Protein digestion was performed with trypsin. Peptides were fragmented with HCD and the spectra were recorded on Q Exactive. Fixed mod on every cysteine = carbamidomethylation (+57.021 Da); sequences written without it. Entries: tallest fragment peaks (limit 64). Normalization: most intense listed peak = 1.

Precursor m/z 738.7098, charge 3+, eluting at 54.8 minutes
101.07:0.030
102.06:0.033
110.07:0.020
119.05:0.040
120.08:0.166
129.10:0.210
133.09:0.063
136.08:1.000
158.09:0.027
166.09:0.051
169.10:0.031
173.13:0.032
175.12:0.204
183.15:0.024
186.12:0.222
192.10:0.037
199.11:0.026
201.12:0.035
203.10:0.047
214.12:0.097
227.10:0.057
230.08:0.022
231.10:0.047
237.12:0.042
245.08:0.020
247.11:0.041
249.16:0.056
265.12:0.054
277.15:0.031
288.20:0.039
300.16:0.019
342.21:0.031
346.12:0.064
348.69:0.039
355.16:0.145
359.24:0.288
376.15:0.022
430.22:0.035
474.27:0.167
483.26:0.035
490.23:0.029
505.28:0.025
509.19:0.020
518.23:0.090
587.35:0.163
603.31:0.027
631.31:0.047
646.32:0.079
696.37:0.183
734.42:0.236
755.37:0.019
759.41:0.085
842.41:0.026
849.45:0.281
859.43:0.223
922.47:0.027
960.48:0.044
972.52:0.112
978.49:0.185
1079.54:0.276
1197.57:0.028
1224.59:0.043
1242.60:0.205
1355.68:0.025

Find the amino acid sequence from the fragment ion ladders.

In neutral form, the 3+ precursor at m/z 738.7098 has a mass of 2213.108 Da.

y series (read from the C-terminus; start 19.018, water plus a proton):
y1 175.12: +156.10 = R
y2 288.20: +113.08 = L/I
y3 359.24: +71.04 = A
y4 474.27: +115.03 = D
y5 587.35: +113.08 = L/I
y6 734.42: +147.07 = F
y7 849.45: +115.03 = D
y8 978.49: +129.04 = E
y9 1079.54: +101.05 = T
y10 1242.60: +163.06 = Y
y11 1355.68: +113.08 = L/I
From the end of the y ladder to the whole peptide (MH+): 858.43 = residues left unassigned

The b series is read from the N-terminus and starts from a proton (1.007):
b2 214.12: +213.11 = possibly G + R, or N + V
b3 342.21: +128.09 = K
b 696.37: +354.16 = residues left unassigned
b 859.43: +163.06 = Y
b 972.52: +113.09 = L/I

Combined: [213.11]K[354.16]YLYTEDFLDALR. These steps give only the mass of each gap. Leu and Ile weigh the same, so both are written L.

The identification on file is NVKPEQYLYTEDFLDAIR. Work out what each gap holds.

213.11 = NV (calculated 213.111)
354.16 = PEQ (calculated 354.154)
Its calculated mass is 2213.100 Da, and the precursor gives 2213.108.

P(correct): 0.99
Annotation: 101.07 = imm. Q, 102.06 = imm. E, 120.08 = imm. F, 136.08 = imm. Y, 158.09 = y1-NH3, 175.12 = y1, 186.12 = a2, 199.11 = int. PE-CO, 203.10 = int. TE-CO, 214.12 = b2, 227.10 = int. PE, 231.10 = int. TE, 237.12 = int. YT-CO, 245.08 = int. ED, 247.11 = int. YT-H2O, 249.16 = int. YL-CO, 265.12 = int. YT, 277.15 = int. YL, 288.20 = y2, 300.16 = int. LDA, 342.21 = b3, 346.12 = int. TED, 348.69 = b6^2, 355.16 = int. PEQ, 359.24 = y3, 430.22 = b7^2, 474.27 = y4, 483.26 = int. KPEQ, 509.19 = int. YTED, 518.23 = int. PEQY, 587.35 = y5, 631.31 = int. PEQYL, 696.37 = b6, 734.42 = y6, 842.41 = b7-NH3, 849.45 = y7, 859.43 = b7, 960.48 = y8-H2O, 972.52 = b8, 978.49 = y8, 1079.54 = y9, 1224.59 = y10-H2O, 1242.60 = y10, 1355.68 = y11